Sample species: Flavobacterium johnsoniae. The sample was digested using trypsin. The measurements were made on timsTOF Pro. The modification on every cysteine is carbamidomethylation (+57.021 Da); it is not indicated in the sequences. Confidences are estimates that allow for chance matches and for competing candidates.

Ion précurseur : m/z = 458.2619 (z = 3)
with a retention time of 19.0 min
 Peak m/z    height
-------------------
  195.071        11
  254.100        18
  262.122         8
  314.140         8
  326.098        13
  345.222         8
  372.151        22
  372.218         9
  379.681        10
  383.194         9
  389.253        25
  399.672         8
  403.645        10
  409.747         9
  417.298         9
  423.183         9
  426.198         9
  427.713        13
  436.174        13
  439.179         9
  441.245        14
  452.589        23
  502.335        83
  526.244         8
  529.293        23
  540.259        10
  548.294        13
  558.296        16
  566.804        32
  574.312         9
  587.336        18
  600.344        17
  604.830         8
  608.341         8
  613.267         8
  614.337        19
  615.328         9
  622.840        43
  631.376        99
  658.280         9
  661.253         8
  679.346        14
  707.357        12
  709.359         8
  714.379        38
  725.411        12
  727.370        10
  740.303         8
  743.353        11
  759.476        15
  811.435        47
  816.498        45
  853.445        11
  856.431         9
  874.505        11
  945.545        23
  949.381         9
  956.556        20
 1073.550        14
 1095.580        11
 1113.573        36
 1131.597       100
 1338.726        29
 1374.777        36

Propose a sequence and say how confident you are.
KIGEEGKELLTR [99%]

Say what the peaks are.
372.22 is y3-NH3 | 389.25 is y3 | 427.71 is b8-NH3++ | 452.59 is precursor-NH3+++ | 502.34 is y4 | 540.26 is b5-NH3 | 614.34 is y11-NH3++ | 622.84 is y11++ | 631.38 is y5 | 759.48 is y6 | 816.50 is y7 | 853.45 is b8-H2O | 945.55 is y8 | 1113.57 is y10-H2O | 1131.60 is y10

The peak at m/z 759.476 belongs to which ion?
At m/z 759.476: y6, corresponding to the last 6 residues (KELLTR), charge 1+.

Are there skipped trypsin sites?
Missed after K1 and K7; count 2.

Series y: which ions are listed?
y3, y4, y5, y6, y7, y8, y10 and y11.